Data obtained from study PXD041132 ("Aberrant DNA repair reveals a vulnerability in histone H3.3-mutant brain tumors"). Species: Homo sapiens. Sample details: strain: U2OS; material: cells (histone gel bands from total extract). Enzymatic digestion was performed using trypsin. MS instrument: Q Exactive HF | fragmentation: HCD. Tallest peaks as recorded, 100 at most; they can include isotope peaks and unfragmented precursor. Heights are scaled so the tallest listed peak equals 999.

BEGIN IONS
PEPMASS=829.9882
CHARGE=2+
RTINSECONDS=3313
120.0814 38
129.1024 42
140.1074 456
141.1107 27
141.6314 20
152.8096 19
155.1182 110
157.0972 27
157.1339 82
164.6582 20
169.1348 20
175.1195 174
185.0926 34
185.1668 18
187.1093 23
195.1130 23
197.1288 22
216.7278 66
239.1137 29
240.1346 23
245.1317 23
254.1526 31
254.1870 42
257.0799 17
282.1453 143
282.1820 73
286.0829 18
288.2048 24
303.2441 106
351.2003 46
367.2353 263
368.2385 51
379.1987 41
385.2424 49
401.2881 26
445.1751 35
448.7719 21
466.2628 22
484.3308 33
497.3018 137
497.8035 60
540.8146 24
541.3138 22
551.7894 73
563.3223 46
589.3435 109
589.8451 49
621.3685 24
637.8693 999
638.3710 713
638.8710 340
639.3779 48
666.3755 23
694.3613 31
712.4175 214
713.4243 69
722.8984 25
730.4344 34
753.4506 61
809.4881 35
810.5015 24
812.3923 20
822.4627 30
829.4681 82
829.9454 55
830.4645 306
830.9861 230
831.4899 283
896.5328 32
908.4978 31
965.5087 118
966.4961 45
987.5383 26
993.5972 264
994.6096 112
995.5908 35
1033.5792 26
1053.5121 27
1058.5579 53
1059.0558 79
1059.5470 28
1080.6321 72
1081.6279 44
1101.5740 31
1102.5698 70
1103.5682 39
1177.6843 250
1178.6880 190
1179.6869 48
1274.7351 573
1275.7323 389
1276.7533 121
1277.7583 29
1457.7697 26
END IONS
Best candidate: ISK[Propionyl]PPSPK[Propionyl]PMPVIR
ID confidence: highly likely, 90%
Close rivals: none found
Modifications: propionylation on K3 and propionylation on K8; Formula: C77H131N19O19S; Monoisotopic mass: 1657.9589 Da; Mass error: +1.8 ppm; Explained intensity: 62%; Bond coverage: 9 of 13; Source protein: Tuftelin (TUFT1, Q9NNX1); Location: 373-386; Taxon: Homo sapiens; Precursor neutral mass: 1657.962 Da
Annotated peaks: 157.0972 is int(PS-CO), 169.1348 is int(PV-CO), 175.1195 is y1, 185.0926 is int(PS), 195.1130 is int(PP), 197.1288 is int(PV), 254.1870 is int(K[Propionyl]P-CO), 282.1453 is int(PPS), 282.1820 is int(K[Propionyl]P), 288.2048 is y2, 367.2353 is b3-H2O, 368.2385 is b3-H2O isotope, 379.1987 is int(PPSP), 385.2424 is b3, 448.7719 is y7 2+, 484.3308 is y4, 497.3018 is y8 2+, 497.8035 is y8 2+ isotope, 540.8146 is y9 2+, 541.3138 is y9 2+ isotope, 563.3223 is int(PPSPK[Propionyl]), 589.3435 is y10 2+, 589.8451 is y10 2+ isotope, 637.8693 is y11 2+, 638.3710 is y11 2+ isotope, 638.8710 is y11 2+ 2nd isotope, 639.3779 is y11 2+ 3rd isotope, 666.3755 is b6, 694.3613 is int(PSPK[Propionyl]PM), 712.4175 is y6, 713.4243 is y6 isotope, 896.5328 is y7, 993.5972 is y8, 1080.6321 is y9, 1081.6279 is y9 isotope, 1177.6843 is y10, 1178.6880 is y10 isotope, 1179.6869 is y10 2nd isotope, 1274.7351 is y11, 1275.7323 is y11 isotope